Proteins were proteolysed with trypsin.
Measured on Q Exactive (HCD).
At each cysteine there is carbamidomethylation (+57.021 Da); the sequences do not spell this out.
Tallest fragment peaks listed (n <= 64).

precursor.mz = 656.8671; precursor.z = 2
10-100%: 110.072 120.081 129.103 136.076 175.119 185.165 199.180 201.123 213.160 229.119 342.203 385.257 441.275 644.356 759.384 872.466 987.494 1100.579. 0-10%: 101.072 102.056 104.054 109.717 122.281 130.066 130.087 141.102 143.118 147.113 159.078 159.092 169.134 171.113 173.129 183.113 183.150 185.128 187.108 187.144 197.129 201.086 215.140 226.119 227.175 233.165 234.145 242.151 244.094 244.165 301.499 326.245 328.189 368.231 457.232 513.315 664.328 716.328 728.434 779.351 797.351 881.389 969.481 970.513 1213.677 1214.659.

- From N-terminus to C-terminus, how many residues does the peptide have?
  11 residues in total.

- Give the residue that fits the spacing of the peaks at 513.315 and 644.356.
  The observed gap, 131.041, agrees with the residue mass of methionine (M), 131.040.

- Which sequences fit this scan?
  VLLDLDMQPIR
Probability: 99%

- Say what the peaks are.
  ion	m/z
imm. Q	101.072
imm. M	104.054
y1	175.119
a2	185.165
int LL-CO	199.180
int LD-CO	201.123
b2	213.160
int QP	226.119
int LL	227.175
int LD	229.119
b3	326.245
int LLD	342.203
y3-NH3	368.231
y3	385.257
b4	441.275
int LDLD	457.232
y4	513.315
y5	644.356
y6	759.384
y7	872.466
y8-H2O	969.481
y8	987.494
y9	1100.579

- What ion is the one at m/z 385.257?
  m/z: 385.257 | Ion: y3 | Description: the last 3 residues (PIR), charge 1+